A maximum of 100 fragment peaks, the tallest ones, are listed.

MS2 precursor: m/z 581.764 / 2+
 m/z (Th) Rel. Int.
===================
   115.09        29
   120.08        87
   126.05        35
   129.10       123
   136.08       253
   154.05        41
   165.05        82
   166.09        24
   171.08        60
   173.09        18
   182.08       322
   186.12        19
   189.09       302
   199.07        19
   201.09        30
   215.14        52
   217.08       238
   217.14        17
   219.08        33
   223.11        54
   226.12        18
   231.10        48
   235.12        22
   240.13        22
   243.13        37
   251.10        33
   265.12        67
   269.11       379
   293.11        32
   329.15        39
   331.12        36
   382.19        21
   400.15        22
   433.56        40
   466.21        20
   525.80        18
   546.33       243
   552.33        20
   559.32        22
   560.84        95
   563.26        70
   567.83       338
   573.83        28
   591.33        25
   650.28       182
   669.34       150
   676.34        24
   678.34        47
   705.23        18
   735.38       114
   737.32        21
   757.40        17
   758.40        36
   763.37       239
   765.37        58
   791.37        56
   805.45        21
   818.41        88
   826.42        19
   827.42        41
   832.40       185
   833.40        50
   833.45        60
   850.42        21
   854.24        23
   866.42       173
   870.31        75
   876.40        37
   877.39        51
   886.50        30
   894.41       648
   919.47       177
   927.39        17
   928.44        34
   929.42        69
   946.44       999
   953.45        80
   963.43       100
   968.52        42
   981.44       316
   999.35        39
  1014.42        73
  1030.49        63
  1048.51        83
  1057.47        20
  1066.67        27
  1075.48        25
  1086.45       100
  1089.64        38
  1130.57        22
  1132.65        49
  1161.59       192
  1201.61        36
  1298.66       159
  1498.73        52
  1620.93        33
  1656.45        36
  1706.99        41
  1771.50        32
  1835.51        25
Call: SENYRIMSY (confidence 0.99)
Modifications: none; Theoretical neutral mass: 1161.5125 Da; Matched intensity: 57%; Backbone bonds with an ion: 8 of 8; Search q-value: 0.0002; Observed mass: 1161.513 Da; Order taken from the database: none
Fragment matches: 182.08 y1 +Y, 269.11 y2 +S, 400.15 y3 +M, 669.34 y5 +RI, 832.40 y6 +Y, 946.44 y7 +N, 1075.48 y8 +E, 217.08 b2 +SE, 331.12 b3 +N, 650.28 b5 +YR, 763.37 b6 +I, 382.19 b6^2+, 894.41 b7 +M, 981.44 b8 +S, 251.10 y2-18, 928.44 y7-18, 929.42 y7-17, 1057.47 y8-18, 199.07 b2-18, 876.40 b7-18, 877.39 b7-17, 963.43 b8-18, 189.09 a2, 735.38 a6, 866.42 a7, 953.45 a8, 219.08 int(MS), 563.26 int(ENYR), 136.08 imm Y

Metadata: The origin of the sample is Homo sapiens. Experimental condition: strain: C8166; material: T cell line cells; treatment: uninfected; extract: HLA class I-bound peptides (W6/32 immunoprecipitation). No protease digestion was performed before the peptides were measured. Instrument used: Orbitrap Fusion Lumos.